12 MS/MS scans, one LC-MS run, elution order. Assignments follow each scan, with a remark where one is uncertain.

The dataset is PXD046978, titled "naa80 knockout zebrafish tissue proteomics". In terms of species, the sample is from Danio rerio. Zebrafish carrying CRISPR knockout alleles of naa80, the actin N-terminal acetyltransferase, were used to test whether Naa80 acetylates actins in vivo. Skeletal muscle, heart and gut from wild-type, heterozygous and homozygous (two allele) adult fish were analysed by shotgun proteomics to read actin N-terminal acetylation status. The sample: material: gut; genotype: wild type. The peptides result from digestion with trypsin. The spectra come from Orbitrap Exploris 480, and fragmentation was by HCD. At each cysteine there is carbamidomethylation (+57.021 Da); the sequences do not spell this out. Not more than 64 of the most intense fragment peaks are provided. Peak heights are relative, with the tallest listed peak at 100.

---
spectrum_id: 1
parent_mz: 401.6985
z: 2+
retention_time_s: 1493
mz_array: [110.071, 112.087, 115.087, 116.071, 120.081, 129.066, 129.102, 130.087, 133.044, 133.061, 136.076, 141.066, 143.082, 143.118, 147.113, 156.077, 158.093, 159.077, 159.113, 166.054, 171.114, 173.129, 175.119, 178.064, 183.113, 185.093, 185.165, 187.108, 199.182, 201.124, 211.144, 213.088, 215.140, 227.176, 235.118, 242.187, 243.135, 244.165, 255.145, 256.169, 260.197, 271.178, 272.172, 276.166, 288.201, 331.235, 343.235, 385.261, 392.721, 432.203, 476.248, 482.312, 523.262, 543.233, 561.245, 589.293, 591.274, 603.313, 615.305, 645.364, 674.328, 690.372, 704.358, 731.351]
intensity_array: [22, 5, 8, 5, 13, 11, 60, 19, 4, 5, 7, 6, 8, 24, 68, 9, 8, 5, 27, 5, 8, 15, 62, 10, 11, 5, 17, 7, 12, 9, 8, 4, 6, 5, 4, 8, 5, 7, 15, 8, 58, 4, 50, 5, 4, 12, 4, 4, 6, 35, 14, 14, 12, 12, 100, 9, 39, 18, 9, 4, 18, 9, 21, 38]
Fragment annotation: 175.119 -> y1 +R; 272.172 -> y2 +P; 432.203 -> y3 +C; 561.245 -> y4 +E; 674.328 -> y5 +I; 731.351 -> y6 +G; 129.066 -> b2 +AG; 158.093 -> y1-NH3; 255.145 -> y2-NH3; 543.233 -> y4-H2O; 112.087 -> imm. R-NH3; 133.044 -> imm. C(cam)
Shortlist: {"AGIECPR": 0.99}
Order taken from the database: none

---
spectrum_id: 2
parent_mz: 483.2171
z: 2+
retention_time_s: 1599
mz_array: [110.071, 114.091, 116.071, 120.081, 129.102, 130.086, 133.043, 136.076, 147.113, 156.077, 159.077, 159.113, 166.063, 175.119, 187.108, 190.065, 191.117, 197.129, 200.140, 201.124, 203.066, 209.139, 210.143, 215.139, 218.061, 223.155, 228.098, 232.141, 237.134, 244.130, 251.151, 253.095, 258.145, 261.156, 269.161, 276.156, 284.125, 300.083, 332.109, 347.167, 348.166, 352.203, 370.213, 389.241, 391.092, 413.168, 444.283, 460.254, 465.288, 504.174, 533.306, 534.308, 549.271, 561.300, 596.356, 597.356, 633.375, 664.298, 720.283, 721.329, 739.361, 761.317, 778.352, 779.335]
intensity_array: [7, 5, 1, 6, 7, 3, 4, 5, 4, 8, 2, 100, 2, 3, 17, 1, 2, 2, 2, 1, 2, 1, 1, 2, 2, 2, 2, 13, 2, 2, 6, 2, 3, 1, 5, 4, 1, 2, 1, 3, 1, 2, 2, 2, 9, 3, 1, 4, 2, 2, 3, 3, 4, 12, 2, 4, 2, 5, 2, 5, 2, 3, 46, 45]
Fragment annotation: 147.113 -> y1 +K; 276.156 -> y2 +E; 389.241 -> y3 +I; 549.271 -> y4 +C; 664.298 -> y5 +D; 187.108 -> b2 +SV; 129.102 -> y1-H2O; 130.086 -> y1-NH3; 258.145 -> y2-H2O; 761.317 -> y6-H2O; 284.125 -> b3-H2O; 159.113 -> a2; 391.092 -> int(DDC); 504.174 -> int(DDCI); 133.043 -> imm. C(cam)
Shortlist: {"SVDDCIEK": 0.95}
Order taken from the database: S1-V2

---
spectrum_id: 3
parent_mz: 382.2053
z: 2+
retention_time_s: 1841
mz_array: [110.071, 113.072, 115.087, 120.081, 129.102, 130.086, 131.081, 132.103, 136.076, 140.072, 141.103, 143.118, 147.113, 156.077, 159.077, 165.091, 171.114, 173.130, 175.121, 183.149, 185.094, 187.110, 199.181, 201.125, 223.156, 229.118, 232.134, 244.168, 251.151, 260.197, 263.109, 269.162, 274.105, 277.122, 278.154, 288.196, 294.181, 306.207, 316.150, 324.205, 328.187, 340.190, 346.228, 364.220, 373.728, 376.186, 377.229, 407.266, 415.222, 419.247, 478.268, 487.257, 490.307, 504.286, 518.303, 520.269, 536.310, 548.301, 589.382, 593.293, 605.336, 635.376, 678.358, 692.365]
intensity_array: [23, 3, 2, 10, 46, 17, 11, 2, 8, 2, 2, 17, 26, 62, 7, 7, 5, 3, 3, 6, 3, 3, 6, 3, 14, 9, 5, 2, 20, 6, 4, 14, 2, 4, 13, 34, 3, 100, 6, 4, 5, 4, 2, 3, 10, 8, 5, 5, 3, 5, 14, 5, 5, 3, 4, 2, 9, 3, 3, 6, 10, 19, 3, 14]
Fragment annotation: 147.113 -> y1 +K; 278.154 -> y2 +M; 490.307 -> y4 +LV; 605.336 -> y5 +D; 692.365 -> y6 +S; 159.077 -> b2 +AS; 274.105 -> b3 +D; 129.102 -> y1-H2O; 130.086 -> y1-NH3; 131.081 -> a2
Shortlist: {"ASDLVMK": 0.99}
Order taken from the database: L4-V5

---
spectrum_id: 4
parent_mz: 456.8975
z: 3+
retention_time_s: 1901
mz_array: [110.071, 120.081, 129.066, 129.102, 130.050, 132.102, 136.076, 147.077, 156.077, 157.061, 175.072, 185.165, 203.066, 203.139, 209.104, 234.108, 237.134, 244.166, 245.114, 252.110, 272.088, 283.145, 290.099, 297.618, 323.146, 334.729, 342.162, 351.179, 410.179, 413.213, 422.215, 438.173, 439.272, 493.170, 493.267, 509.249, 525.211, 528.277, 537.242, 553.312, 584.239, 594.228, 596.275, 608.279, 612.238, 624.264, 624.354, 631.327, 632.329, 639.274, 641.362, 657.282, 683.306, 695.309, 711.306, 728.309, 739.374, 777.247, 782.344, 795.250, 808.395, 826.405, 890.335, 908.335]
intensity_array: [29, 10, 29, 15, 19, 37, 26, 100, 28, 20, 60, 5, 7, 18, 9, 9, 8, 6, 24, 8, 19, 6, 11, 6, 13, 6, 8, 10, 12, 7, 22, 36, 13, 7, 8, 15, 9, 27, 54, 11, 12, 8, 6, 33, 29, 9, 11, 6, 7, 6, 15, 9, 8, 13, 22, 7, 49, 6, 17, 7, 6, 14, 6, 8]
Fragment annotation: 156.077 -> y1 +H; 413.213 -> y4 +SGL; 657.282 -> y6 +ED; 528.277 -> b6; 641.362 -> b7 +L; 639.274 -> y6-H2O; 110.071 -> imm. H
Shortlist: {"KAAAGELAEDSGLH": 0.90}
Order taken from the database: K1-E6, E9-D10, S11-L13

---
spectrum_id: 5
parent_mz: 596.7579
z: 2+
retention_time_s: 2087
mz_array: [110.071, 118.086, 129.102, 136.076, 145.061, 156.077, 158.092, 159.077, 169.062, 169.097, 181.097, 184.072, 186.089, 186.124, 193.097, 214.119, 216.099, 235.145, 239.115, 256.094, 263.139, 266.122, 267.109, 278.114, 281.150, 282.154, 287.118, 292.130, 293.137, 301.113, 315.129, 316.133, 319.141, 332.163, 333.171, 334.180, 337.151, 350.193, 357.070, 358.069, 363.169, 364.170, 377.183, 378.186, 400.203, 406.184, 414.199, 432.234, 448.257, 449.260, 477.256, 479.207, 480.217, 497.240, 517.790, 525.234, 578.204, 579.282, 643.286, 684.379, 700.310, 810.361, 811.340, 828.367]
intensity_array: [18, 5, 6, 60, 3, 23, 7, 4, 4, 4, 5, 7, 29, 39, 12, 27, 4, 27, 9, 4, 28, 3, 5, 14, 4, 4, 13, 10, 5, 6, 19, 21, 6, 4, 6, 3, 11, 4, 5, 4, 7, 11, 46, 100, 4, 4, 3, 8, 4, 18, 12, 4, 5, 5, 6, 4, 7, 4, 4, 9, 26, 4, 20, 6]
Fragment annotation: 156.077 -> y1 +H; 287.118 -> y2 +M; 400.203 -> y3 +I; 643.286 -> y5 +DQ; 700.310 -> y6 +G; 828.367 -> y7 +Q; 145.061 -> b2 +GS; 810.361 -> y7-H2O; 811.340 -> y7-NH3; 184.072 -> b3-H2O; 301.113 -> int(QGD); 414.199 -> int(GDQI); 110.071 -> imm. H; 136.076 -> imm. Y
Shortlist: {"GSGYQGDQIMH": 0.99}
Order taken from the database: G1-S2, G3-Y4, D7-Q8

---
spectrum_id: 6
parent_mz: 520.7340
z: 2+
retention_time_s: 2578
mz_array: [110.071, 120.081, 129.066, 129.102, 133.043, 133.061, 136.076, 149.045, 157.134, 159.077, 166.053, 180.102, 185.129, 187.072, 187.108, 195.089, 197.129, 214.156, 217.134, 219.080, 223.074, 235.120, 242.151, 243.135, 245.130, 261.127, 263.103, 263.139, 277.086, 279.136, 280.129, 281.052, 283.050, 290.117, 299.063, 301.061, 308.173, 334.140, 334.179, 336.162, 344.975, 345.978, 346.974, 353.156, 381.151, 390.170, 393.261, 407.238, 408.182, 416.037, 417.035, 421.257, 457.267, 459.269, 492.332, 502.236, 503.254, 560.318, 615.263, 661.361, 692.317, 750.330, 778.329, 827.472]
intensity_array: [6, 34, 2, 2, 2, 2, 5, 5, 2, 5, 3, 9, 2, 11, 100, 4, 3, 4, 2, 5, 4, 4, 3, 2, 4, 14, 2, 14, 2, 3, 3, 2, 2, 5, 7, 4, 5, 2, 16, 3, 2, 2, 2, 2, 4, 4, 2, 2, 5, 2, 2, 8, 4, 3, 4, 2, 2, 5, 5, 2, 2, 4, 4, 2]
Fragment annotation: 263.139 -> y2 +PF; 187.072 -> b2 +DA; 381.151 -> b4 +GH; 615.263 -> b6 +PH; 778.329 -> b7 +Y; 245.130 -> y2-H2O; 159.077 -> a2; 353.156 -> a4; 750.330 -> a7; 110.071 -> imm. H; 120.081 -> imm. F; 136.076 -> imm. Y
Shortlist: {"DAGHPHYPF": 0.40}

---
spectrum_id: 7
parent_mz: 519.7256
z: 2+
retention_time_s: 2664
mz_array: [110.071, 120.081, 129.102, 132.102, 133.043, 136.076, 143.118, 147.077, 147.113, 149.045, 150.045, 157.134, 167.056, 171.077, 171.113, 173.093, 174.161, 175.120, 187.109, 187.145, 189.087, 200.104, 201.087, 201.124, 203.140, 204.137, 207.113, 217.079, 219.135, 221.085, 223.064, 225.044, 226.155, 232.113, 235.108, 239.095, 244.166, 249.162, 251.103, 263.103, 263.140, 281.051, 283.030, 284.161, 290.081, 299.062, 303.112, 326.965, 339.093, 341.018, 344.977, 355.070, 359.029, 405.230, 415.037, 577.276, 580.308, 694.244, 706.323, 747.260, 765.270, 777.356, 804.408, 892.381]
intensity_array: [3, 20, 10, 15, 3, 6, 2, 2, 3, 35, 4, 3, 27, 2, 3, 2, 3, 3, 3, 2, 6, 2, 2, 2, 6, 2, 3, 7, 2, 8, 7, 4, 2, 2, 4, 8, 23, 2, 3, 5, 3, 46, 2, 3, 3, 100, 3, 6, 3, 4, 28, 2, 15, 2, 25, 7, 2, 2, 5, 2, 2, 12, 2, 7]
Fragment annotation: 132.102 -> y1 +L; 203.140 -> y2 +A; 217.079 -> b2 +SE; 694.244 -> b6; 765.270 -> b7 +A; 747.260 -> b7-H2O; 189.087 -> a2; 133.043 -> imm. C(cam)
Shortlist: {"SETSECAAAL": 0.70}

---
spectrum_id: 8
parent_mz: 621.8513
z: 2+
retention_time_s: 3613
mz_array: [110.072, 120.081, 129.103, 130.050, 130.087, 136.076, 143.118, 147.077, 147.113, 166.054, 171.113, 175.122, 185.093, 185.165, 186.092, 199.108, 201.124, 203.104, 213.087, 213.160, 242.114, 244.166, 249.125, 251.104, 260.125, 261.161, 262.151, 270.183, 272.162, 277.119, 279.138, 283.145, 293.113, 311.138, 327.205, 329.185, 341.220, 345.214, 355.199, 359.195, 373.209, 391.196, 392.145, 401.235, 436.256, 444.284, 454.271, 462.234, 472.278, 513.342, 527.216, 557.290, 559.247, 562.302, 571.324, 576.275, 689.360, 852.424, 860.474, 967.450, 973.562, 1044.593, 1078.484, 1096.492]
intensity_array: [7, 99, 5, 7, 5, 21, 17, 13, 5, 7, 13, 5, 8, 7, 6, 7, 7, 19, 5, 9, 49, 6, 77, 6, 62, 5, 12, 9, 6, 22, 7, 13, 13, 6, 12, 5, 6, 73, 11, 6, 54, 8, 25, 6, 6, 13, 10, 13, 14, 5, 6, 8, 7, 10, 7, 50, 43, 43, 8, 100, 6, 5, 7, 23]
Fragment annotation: 147.113 -> y1 +K; 860.474 -> y8; 973.562 -> y9 +L; 1044.593 -> y10 +A; 571.324 -> y11(2+) +P; 199.108 -> b2 +TP; 129.103 -> y1-H2O; 130.087 -> y1-NH3; 171.113 -> a2
Shortlist: {"TPALEEGVTVVK": 0.65}

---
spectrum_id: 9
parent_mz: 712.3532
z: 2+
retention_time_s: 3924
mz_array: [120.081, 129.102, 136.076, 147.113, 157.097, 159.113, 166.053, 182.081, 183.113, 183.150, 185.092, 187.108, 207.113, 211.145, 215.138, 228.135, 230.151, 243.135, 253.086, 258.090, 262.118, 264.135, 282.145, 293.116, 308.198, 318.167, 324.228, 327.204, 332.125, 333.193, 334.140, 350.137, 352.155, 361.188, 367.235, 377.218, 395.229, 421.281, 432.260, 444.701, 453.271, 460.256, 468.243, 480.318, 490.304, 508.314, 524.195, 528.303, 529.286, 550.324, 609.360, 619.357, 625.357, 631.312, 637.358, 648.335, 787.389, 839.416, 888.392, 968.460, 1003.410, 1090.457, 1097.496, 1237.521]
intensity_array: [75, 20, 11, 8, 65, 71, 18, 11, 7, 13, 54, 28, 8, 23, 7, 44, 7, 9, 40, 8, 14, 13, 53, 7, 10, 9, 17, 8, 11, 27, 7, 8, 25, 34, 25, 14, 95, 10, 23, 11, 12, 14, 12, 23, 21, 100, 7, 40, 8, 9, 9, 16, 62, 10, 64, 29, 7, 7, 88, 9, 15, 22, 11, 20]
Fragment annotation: 182.081 -> y1 +Y; 839.416 -> y7; 968.460 -> y8 +E; 1097.496 -> y9 +E; 228.135 -> b2 +IN; 327.204 -> b3 +V; 293.116 -> y2-H2O; 136.076 -> imm. Y
Shortlist: {"INVEEGETKIEY": 0.80}

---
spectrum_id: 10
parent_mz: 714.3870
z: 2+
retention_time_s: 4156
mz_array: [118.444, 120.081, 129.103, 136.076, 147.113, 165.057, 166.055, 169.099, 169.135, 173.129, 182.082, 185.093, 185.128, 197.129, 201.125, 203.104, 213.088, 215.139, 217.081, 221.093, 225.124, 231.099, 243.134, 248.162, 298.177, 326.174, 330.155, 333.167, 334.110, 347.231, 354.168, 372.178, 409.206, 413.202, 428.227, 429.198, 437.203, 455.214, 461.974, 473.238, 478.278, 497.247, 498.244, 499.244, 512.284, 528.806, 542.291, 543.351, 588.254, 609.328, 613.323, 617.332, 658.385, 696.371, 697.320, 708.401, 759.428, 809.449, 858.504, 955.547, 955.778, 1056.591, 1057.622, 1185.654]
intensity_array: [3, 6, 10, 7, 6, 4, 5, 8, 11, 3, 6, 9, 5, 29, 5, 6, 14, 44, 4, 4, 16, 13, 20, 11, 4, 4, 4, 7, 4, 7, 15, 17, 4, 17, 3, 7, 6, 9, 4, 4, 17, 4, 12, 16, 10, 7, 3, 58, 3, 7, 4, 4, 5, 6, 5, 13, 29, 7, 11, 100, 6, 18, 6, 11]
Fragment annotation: 147.113 -> y1 +K; 248.162 -> y2 +T; 347.231 -> y3 +V; 543.351 -> y5 +PV; 658.385 -> y6 +D; 759.428 -> y7 +T; 858.504 -> y8 +V; 955.547 -> y9 +P; 478.278 -> y9(2+); 1056.591 -> y10 +T; 528.806 -> y10(2+); 1185.654 -> y11 +E; 243.134 -> b2 +EL; 372.178 -> b3 +E; 129.103 -> y1-H2O; 225.124 -> b2-H2O; 354.168 -> b3-H2O; 455.214 -> b4-H2O; 215.139 -> a2; 169.135 -> int(PV-CO); 173.129 -> int(VT-CO); 185.093 -> int(DP-CO); 197.129 -> int(PV); 201.125 -> int(VT); 203.104 -> int(ET-CO); 213.088 -> int(DP); 217.081 -> int(TD); 231.099 -> int(ET); 298.177 -> int(TPV); 413.202 -> int(PVTD); 609.328 -> int(PVTDPV)
Shortlist: {"ELETPVTDPVVTK": 0.99}
Order taken from the database: E1-L2, P9-V10

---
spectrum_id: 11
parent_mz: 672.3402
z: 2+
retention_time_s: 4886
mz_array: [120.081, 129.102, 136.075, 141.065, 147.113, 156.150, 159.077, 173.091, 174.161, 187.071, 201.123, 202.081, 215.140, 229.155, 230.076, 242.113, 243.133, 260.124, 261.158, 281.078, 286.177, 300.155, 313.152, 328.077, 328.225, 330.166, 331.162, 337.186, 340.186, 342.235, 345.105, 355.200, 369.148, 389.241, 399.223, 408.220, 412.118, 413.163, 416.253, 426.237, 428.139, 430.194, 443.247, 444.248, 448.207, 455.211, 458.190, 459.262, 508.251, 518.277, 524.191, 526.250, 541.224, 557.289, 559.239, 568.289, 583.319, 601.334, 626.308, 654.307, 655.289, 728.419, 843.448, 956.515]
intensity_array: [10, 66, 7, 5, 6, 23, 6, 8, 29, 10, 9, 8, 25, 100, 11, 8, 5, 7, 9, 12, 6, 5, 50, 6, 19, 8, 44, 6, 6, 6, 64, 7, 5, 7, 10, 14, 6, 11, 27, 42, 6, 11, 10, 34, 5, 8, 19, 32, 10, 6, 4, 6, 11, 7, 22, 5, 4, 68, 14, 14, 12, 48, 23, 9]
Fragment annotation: 147.113 -> y1 +K; 389.241 -> y3 +IE; 518.277 -> y4 +E; 728.419 -> y6 +PL; 843.448 -> y7 +D; 956.515 -> y8 +L; 187.071 -> b2 +AD; 129.102 -> y1-H2O; 159.077 -> a2
Shortlist: {"ADSNLDPLEIEK": 0.90}
Order taken from the database: A1-D2, S3-N4, P7-L8, I10-E11

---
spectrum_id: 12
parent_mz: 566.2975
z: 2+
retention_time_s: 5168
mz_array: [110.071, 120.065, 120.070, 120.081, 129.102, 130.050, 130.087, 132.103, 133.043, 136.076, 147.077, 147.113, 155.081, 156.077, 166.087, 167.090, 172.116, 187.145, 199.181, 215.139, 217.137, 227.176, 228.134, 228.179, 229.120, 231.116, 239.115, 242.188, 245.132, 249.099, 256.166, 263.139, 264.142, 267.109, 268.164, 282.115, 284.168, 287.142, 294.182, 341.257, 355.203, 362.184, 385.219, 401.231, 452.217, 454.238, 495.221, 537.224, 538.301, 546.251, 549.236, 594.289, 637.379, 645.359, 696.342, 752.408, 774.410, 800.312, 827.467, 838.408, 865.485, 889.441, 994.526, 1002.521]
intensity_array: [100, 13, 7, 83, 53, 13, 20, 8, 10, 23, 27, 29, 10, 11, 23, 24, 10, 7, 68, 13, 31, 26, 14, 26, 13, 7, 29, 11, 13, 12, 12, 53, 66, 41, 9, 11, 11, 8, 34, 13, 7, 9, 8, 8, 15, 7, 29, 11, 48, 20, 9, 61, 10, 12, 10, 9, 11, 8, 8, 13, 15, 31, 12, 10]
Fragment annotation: 147.113 -> y1 +K; 294.182 -> y2 +F; 538.301 -> y4 +PF; 865.485 -> y7 +LDV; 994.526 -> y8 +E; 267.109 -> b2 +HE; 495.221 -> b4 +LD; 594.289 -> b5 +V; 838.408 -> b7 +PF; 129.102 -> y1-H2O; 130.087 -> y1-NH3; 249.099 -> b2-H2O; 362.184 -> b3-H2O; 239.115 -> a2; 229.120 -> int(LD); 110.071 -> imm. H; 120.081 -> imm. F
Shortlist: {"HELDVPFFK": 0.99}
Order taken from the database: L3-D4, P6-F7